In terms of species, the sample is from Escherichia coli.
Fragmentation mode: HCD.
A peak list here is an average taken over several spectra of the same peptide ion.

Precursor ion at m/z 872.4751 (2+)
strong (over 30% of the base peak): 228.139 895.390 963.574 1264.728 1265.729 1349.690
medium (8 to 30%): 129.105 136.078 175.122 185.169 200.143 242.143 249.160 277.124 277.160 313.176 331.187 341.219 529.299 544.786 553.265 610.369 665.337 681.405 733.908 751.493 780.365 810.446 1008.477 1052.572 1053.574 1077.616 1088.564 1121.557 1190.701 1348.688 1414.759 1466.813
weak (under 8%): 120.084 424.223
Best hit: YIFELN[Deamidated]PDHVLVKR (90%)
PTMs: deamidation on N6 | Chemical formula: C82H126N20O22 | Monoisotopic mass: 1742.9356 Da | Protein: Chaperone protein HtpG (htpG, P0A6Z3) | Order not fixed by the main ion series: Y1-F3, L5-N6, P7-D8, H9-R14
Annotated peaks: 136.078 [immonium Y] | 249.160 [a2] | 424.223 [b3] | 553.265 [b4] | 751.493 [y6] | 963.574 [y8]